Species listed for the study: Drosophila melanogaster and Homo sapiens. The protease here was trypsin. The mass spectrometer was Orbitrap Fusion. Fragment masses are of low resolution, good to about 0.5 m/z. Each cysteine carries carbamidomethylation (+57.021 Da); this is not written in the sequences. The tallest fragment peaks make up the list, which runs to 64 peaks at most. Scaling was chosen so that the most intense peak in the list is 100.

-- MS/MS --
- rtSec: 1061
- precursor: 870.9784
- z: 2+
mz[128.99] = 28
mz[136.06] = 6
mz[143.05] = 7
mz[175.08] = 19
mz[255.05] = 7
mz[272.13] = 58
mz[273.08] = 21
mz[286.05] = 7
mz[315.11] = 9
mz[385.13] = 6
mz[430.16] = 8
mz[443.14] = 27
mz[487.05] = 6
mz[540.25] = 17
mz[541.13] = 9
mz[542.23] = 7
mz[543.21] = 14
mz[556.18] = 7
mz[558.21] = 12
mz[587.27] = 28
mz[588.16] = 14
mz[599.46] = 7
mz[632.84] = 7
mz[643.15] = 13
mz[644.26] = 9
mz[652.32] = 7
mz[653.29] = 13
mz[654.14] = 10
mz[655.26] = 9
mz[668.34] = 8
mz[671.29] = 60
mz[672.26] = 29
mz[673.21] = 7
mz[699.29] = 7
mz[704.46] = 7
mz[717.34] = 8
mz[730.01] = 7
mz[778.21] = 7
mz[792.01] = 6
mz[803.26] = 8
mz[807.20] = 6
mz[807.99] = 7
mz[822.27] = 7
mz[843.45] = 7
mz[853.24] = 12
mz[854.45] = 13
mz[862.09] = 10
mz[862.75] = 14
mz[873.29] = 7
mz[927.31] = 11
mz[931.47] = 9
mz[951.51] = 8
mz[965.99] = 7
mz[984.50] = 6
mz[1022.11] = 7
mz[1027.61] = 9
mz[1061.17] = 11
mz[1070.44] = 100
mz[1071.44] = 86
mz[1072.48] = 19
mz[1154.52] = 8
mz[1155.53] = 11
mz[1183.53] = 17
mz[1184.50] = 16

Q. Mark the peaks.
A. y1+ 175.08, y2-NH3+ 255.05, y2+ 272.13, b3+ 315.11, y3+ 385.13, b4+ 443.14, b5-H2O+ 540.25, b5+ 558.21, y5+ 587.27, y5+ isotope 588.16, b6-H2O+ 653.29, b6+ 671.29, b6+ isotope 672.26, y7+ 803.26, precursor-H2O++ 862.09, y10+ 1070.44, y10+ isotope 1071.44, b11+ 1154.52, y11+ 1183.53, y11+ isotope 1184.50

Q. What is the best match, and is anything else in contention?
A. KGEKDIPGLTDTTIPR - confident, 99%